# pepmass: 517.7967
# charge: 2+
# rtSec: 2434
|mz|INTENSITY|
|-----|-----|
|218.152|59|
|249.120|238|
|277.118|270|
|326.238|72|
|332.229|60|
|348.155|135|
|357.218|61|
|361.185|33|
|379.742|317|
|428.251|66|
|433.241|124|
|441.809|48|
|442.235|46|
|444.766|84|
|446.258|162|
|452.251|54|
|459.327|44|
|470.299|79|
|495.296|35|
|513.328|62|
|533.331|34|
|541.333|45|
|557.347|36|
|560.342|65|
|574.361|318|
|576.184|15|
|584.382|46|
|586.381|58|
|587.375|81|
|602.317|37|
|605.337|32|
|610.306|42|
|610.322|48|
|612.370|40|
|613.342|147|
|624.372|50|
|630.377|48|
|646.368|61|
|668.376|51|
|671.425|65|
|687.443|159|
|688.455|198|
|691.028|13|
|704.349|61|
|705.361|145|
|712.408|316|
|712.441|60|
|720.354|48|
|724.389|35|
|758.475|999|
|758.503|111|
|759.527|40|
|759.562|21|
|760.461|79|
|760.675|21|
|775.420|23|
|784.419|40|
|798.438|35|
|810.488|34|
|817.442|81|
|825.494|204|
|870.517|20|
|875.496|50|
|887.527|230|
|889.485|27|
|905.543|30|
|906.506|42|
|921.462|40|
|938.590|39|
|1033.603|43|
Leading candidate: FEALKDLAK [99%]
PTMs: none
Elemental formula: C48H79N11O14
Calculated monoisotopic mass: 1033.5808 Da
Precursor mass error: -1.9 ppm
Share of listed intensity explained: 48%
Bond coverage: 7 of 8
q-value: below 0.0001
Precursor neutral mass: 1033.579 Da
Order taken from the database: A8-K9
Labelled peaks: y2 (218.152), a2 (249.120), b2 (277.118), b3 (348.155), y7 2+ (379.742), y4-H2O (428.251), y4 (446.258), int LKDL (470.299), y5 (574.361), y6 (687.443), b6 (704.349), y7 (758.475), b7 (817.442), y8 (887.527)

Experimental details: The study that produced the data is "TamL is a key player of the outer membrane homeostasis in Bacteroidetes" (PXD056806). organism=Flavobacterium johnsoniae. Recorded for this sample: medium: CYE medium. Peptides were generated by digestion with trypsin. Note that the instrument was timsTOF Pro.